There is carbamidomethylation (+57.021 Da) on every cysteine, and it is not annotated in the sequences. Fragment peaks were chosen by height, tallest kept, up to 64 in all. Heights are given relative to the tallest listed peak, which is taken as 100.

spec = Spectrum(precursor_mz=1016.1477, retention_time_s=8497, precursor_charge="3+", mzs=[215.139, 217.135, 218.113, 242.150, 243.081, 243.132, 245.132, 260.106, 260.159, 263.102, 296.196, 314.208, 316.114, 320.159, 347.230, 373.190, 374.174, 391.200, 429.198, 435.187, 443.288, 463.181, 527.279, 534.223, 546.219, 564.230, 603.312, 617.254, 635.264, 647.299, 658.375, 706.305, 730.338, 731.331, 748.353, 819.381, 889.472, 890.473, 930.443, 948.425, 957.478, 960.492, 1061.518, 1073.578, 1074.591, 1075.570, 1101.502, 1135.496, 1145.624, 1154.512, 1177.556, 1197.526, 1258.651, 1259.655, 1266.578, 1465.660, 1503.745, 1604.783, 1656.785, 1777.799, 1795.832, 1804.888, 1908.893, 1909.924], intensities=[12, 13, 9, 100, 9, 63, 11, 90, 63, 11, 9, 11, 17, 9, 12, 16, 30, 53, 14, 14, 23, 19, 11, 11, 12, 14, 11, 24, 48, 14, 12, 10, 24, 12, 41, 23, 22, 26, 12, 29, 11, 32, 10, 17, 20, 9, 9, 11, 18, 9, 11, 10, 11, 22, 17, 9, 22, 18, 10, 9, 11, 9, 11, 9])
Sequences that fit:
- TAFDEAIAELDTLNEDSYKDSTLIMQL (prob. 90%)
Mods: none
Elemental formula: C132H208N30O50S
Precursor mass error: -5.4 ppm
Measured neutral mass: 3045.421 Da
Peptide ends: one end was not made by the enzyme
Residues whose order the peaks leave open: T1-F3, D11-L13, N14-I24, Q26-L27
Peak annotations: 242.150 (y2-H2O); 243.132 (y2-NH3); 260.159 (y2); 391.200 (y3); 635.264 (b6); 748.353 (b7); 374.174 (y3-NH3); 948.425 (b9); 617.254 (b6-H2O); 730.338 (b7-H2O); 819.381 (b8); 463.181 (int. AFDE); 316.114 (int. DEA); 373.190 (y3-H2O); 564.230 (b5); 429.198 (int. DEAI); 435.187 (b4); 546.219 (b5-H2O); 1061.518 (b10); 1656.785 (y14); 320.159 (b3)

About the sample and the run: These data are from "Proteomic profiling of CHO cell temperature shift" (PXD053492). This one is from Cricetulus griseus. Experimental condition: strain: CHO-K1 (monoclonal antibody producing); material: cells; medium: SFM-II; treatment: temperature shift to 31 °C. The digesting enzyme was trypsin. Mass spectrometer Orbitrap Eclipse, fragmentation HCD.